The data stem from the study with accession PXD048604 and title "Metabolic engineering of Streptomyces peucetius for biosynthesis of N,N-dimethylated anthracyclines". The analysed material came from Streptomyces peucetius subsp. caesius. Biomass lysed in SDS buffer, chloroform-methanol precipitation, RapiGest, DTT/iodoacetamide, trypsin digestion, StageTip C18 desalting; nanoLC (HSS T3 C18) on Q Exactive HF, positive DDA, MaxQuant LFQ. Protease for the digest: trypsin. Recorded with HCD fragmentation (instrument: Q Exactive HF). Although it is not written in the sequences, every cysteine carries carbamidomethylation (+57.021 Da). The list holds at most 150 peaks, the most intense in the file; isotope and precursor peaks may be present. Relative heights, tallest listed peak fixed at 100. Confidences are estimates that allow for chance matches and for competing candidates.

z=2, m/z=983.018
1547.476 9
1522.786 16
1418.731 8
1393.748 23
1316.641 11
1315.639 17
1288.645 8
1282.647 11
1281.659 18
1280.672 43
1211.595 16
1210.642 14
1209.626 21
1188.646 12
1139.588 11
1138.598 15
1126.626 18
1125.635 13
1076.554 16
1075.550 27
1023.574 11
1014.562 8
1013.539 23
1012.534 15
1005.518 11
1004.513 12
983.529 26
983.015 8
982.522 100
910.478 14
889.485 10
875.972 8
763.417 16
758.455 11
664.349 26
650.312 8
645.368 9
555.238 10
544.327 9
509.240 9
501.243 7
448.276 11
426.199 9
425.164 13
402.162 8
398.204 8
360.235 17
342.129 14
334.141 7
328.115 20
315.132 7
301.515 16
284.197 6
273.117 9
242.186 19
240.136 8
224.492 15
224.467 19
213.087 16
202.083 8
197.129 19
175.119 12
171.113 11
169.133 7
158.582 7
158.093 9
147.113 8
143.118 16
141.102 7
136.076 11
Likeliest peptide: GLSNAEIAADLFVSETTVK
ID confidence: 99%
Modifications: none
Matched intensity: 29%
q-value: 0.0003
Protein match: Response regulator transcription factor (OGH68_06920, A0ABY6I2M4)
Species: Streptomyces peucetius
Stretches of unproven order: G1-L2, S3-A5, S14-E15, T16-V18
Explained peaks:
147.11  y1 +K
448.28  y4 +TTV
664.35  y6 +SE
763.42  y7 +V
910.48  y8 +F
1023.57  y9 +L
1138.60  y10 +D
1209.63  y11 +A
1280.67  y12 +A
1393.75  y13 +I
1522.79  y14 +E
171.11  b2 +GL
240.14  b3-H2O
426.20  b5-NH3
555.24  b6-NH3
143.12  a2
983.02  precursor^2
273.12  SNA internal
315.13  NAE internal
402.16  SNAE internal